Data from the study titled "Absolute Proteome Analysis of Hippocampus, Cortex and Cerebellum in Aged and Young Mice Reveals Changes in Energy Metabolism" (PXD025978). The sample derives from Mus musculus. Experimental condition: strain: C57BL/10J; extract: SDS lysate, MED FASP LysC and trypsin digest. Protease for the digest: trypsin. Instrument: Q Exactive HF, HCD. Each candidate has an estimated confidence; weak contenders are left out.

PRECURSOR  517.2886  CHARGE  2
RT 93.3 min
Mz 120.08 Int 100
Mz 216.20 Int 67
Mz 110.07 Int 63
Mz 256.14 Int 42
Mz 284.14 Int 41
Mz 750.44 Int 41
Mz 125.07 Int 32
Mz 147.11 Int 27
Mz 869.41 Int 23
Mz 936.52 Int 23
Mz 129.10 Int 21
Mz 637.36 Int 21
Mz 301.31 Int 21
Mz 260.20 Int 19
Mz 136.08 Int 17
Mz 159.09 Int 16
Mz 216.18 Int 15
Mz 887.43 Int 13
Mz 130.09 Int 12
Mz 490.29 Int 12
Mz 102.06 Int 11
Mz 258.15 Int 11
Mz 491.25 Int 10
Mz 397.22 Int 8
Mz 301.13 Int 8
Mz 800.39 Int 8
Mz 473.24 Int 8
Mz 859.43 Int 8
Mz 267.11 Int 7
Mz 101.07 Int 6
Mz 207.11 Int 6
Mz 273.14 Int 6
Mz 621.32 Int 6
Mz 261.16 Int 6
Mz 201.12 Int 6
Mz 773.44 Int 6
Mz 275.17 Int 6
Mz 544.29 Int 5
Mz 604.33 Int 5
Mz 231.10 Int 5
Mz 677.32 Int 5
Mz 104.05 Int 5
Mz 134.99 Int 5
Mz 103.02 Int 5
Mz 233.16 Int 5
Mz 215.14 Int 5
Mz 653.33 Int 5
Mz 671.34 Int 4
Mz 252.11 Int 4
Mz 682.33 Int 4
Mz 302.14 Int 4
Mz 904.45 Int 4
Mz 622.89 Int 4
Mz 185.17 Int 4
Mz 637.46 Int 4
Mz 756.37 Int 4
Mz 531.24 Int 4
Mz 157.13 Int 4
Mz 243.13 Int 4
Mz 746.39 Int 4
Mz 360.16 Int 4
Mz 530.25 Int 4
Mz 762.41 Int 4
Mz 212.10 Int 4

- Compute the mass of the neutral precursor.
  M = (m/z − 1.00728) × 2 = 1032.563 Da.

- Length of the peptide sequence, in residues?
  It contains 8 residues.

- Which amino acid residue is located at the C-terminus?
  Lysine, K.

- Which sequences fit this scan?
  1) PWLFTEIK (confidence 0.99)

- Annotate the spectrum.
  {"y1+": 147.11, "y2+": 260.20, "y4+": 490.29, "y5+": 637.36, "y6+": 750.44, "y7+": 936.52, "b2+": 284.14, "b3+": 397.22, "b4+": 544.29, "y1-H2O+": 129.10, "y1-NH3+": 130.09, "b6-H2O+": 756.37, "a2+": 256.14, "internal EI-CO": 215.14, "internal TE": 231.10, "internal EI": 243.13, "internal LFTE": 491.25, "imm E": 102.06, "imm F": 120.08, "imm W": 159.09}

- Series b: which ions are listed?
  b2, b3 and b4.

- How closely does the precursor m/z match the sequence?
  That is an error of -1.7 ppm, since the calculated m/z is 517.2895.

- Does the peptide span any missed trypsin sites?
  No site was missed.

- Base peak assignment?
  m/z: 120.08 | Ion: imm F | Description: the immonium ion of phenylalanine